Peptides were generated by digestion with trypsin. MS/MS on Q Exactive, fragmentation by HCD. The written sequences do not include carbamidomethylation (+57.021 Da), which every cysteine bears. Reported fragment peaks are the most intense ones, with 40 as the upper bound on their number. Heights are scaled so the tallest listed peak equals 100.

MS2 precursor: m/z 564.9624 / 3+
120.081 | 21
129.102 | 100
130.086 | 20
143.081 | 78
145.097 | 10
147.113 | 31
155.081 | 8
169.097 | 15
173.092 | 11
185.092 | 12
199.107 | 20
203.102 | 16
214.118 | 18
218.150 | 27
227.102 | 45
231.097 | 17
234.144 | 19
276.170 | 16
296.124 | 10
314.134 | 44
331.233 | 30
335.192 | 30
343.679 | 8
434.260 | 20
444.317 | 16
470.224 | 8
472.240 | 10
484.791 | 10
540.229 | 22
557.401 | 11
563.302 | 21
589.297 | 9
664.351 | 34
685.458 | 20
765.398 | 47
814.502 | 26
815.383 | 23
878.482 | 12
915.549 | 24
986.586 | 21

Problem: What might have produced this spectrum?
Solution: FKPESPEITTEVTSK
How sure: confident

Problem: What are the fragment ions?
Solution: 120.081 imm(F), 129.102 y(1)-18, 130.086 y(1)-17, 147.113 y(1), 234.144 y(2), 276.170 b(2), 296.124 internal PES-18, 314.134 internal PES, 335.192 y(3), 343.679 b(6)^2+, 434.260 y(4), 540.229 internal PESPE, 563.302 y(5), 589.297 b(5), 664.351 y(6), 765.398 y(7), 878.482 y(8)

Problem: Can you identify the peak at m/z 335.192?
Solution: The ion observed at m/z 335.192 is y(3). It represents the last 3 residues (TSK), charge 1+.

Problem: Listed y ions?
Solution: y1, y2, y3, y4, y5, y6, y7 and y8.

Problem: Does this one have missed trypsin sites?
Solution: None present.

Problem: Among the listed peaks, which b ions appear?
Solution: b2, b5 and b6.